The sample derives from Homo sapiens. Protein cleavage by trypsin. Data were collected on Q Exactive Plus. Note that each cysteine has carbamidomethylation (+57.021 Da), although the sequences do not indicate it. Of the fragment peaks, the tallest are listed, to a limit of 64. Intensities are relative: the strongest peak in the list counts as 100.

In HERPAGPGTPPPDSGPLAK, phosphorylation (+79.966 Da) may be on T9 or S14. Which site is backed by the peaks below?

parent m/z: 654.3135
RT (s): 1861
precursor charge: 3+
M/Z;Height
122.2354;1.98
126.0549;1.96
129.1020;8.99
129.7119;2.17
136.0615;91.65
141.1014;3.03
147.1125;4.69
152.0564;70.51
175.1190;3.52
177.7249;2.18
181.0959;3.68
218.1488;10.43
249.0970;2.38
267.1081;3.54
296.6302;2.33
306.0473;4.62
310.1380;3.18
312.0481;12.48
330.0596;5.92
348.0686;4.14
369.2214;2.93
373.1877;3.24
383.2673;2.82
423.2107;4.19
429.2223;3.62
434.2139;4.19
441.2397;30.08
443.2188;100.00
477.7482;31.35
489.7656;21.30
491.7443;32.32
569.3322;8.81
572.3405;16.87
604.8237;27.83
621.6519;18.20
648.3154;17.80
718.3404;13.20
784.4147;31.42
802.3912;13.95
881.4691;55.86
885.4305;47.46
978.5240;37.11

It is T9, and not S14, that fits y(8) at 784.4147, y(9) at 881.4691 and y(10) at 978.5240. HERPAGPGT[Phospho]PPPDSGPLAK, with T9 as the site.

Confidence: 99%
Marked peaks: 147.11 [y(1)], 218.15 [y(2)], 572.34 [y(6)], 784.41 [y(8)], 881.47 [y(9)], 441.24 [y(9)^2], 978.52 [y(10)], 489.77 [y(10)^2], 267.11 [b(2)], 423.21 [b(3)], 648.32 [b(6)], 373.19 [b(7)^2], 802.39 [b(8)], 129.10 [y(1)-H2O], 249.10 [b(2)-H2O], 885.43 [b(9)-H3PO4], 443.22 [b(9)-H3PO4^2], 491.74 [b(10)-H3PO4^2], 718.34 [b(15)-H3PO4^2], 621.65 [prec-H3PO4^3], 310.14 [internal PPD]